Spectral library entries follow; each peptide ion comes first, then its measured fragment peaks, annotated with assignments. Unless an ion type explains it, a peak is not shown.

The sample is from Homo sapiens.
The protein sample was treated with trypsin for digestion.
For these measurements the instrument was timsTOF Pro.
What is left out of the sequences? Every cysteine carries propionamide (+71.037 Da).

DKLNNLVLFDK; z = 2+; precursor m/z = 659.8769
409.207 : 6576 [y3]
471.259 : 2030 [b4]
522.292 : 9225 [y4]
602.358 : 2933 [y10(2+)]
602.864 : 3542 [y10(2+) 13C]
621.359 : 6342 [y5]
651.359 : 4941 [prec-17(2+)]
681.355 : 2714 [b6-17]
734.442 : 4199 [y6]
797.449 : 4459 [b7]
848.490 : 3233 [y7]
910.530 : 3475 [b8]
962.528 : 10000 [y8]
1057.595 : 3713 [b9]
1075.610 : 8895 [y9]
Confidence in the match: very strong, 99%